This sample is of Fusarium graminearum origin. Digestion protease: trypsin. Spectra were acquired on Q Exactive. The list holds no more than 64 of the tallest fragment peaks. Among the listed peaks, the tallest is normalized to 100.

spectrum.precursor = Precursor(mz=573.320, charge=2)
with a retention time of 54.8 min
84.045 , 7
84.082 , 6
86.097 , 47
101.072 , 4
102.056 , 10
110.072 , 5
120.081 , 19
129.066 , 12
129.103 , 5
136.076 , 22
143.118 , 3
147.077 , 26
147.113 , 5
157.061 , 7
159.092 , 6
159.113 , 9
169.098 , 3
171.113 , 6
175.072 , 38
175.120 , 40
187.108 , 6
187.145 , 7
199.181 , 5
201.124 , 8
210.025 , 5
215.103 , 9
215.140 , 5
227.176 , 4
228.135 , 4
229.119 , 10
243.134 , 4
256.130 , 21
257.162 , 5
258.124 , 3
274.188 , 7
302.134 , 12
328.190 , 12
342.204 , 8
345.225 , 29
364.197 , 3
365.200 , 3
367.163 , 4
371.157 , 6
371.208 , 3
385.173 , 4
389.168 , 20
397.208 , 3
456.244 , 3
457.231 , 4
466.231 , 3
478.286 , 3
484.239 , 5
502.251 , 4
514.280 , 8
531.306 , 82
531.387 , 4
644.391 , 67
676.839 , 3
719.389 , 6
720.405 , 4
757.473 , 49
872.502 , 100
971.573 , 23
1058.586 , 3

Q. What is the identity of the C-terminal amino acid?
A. The residue is arginine (R).

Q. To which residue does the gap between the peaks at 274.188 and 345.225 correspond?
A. They sit 71.037 apart, and that matches alanine (A) (residue mass 71.037).

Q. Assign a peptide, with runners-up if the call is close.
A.
- SSVDLLWAVR (99%)

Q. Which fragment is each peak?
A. immonium L/I = 86.097, internal AV-CO = 143.118, a(2)+ = 147.077, b(2)-H2O+ = 157.061, immonium W = 159.092, internal SV-CO = 159.113, internal SV-H2O = 169.098, internal AV = 171.113, b(2)+ = 175.072, y(1)+ = 175.120, internal SV = 187.108, internal LL-CO = 199.181, internal DL-CO = 201.124, internal VD = 215.103, internal LL = 227.176, internal DL = 229.119, b(3)-H2O+ = 256.130, y(2)-NH3+ = 257.162, internal WA = 258.124, y(2)+ = 274.188, internal SVD = 302.134, internal VDL = 328.190, internal DLL = 342.204, y(3)+ = 345.225, b(4)-H2O+ = 371.157, internal LWA = 371.208, b(4)+ = 389.168, b(5)-H2O+ = 484.239, b(5)+ = 502.251, y(4)-NH3+ = 514.280, y(4)+ = 531.306, y(5)+ = 644.391, y(6)+ = 757.473, y(7)+ = 872.502, y(8)+ = 971.573